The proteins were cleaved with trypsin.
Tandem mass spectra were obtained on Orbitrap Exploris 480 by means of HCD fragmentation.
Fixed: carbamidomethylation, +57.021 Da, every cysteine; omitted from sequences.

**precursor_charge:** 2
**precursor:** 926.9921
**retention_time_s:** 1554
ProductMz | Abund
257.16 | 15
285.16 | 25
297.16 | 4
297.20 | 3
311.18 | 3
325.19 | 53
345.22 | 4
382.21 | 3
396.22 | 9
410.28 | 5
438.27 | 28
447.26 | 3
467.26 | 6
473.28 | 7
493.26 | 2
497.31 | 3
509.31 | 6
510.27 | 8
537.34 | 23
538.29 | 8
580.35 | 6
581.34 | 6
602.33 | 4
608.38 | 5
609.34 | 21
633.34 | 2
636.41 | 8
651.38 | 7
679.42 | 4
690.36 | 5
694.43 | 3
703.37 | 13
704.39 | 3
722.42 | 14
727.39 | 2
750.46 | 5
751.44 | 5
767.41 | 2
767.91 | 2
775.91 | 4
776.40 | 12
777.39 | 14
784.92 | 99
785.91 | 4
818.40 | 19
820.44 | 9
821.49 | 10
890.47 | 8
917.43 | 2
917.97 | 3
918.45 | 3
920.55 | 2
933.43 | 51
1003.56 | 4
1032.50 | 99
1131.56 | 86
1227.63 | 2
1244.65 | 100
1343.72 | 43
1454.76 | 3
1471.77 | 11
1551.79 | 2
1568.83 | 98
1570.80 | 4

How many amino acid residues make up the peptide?
Length: 18 residues.

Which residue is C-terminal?
Arginine (R).

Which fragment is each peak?
y3 (345.22) | y4 (473.28) | y5 (602.33) | y6 (703.37) | y7 (818.40) | y8 (933.43) | y9 (1032.50) | y10 (1131.56) | y11 (1244.65) | y12 (1343.72) | y13 (1471.77) | y14 (1568.83) | y14(2+) (784.92) | y15(2+) (820.44) | b4 (285.16) | b5 (382.21) | b6 (510.27) | b7 (609.34) | b8 (722.42) | b9 (821.49) | b10 (920.55) | y11-NH3 (1227.63) | y13-NH3 (1454.76) | y14-NH3 (1551.79) | y14-H2O(2+) (775.91) | y14-NH3(2+) (776.40) | a4 (257.16) | a7 (581.34) | a8 (694.43) | int APQ (297.16) | int PQV (325.19) | int APQV (396.22) | int PQVL (438.27) | int PQVLV (537.34) | int PQVLVV (636.41)

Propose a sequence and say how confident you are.
AAAAPQVLVVDDTEQVAR, probability 99%

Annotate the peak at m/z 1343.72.
The peak at m/z 1343.72 is the ion y12, which here means the last 12 residues (VLVVDDTEQVAR), charge 1+.

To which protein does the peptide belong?
Response regulator (MXAN_0460, Q1DF43), residues 124 to 141.

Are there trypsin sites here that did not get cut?
No site was missed.